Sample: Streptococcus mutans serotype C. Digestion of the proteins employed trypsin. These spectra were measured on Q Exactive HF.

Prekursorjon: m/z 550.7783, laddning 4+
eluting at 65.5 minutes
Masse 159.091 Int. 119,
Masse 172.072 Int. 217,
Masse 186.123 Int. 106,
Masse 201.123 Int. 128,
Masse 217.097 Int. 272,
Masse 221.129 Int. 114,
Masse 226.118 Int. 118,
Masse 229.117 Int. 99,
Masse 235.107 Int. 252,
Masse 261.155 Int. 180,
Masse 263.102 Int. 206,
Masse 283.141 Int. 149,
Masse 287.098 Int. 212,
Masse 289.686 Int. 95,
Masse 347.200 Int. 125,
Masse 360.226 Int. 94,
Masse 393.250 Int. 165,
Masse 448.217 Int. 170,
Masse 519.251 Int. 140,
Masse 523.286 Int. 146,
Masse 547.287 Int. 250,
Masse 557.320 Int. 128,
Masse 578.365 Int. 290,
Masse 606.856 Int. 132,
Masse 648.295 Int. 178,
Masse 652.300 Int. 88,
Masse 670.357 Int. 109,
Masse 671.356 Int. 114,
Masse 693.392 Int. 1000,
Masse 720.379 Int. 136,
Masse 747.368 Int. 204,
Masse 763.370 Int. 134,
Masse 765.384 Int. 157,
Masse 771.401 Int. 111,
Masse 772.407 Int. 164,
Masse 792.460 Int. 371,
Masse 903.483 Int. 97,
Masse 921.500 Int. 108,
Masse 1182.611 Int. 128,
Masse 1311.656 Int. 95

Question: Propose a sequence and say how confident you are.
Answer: FDGNVEVKEGGFEVN[Deamidated]GKFVK, probability 99%

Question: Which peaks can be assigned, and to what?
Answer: 172.072 internal GN, 186.123 internal GK, 201.123 internal VE-CO, 229.117 internal VE, 235.107 a2, 263.102 b2, 287.098 internal DGN, 289.686 y5(2+), 347.200 y6(2+), 393.250 y3, 448.217 internal N[Deamidated]GKF, 578.365 y5, 693.392 y6, 720.379 y13(2+), 792.460 y7, 921.500 y8, 1182.611 y11, 1311.656 y12